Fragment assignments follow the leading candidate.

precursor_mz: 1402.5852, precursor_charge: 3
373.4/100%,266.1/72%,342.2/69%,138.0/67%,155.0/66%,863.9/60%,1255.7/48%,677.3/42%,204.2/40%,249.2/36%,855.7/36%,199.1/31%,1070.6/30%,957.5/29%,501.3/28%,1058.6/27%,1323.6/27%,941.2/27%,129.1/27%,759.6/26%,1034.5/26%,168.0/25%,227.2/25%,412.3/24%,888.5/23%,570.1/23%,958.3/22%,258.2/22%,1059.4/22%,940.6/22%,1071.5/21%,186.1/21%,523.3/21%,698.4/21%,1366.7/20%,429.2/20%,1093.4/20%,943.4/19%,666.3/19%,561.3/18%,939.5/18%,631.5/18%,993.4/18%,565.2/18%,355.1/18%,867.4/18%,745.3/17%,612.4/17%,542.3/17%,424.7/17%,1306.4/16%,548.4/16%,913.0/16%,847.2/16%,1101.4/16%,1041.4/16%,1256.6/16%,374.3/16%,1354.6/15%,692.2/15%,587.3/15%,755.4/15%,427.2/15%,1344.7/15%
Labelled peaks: none
Best match: not identified
Observed mass: 4204.734 Da

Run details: Source species: Mus musculus. Acquisition instrument: Orbitrap Fusion Lumos. Fragment tolerance: 0.5 m/z.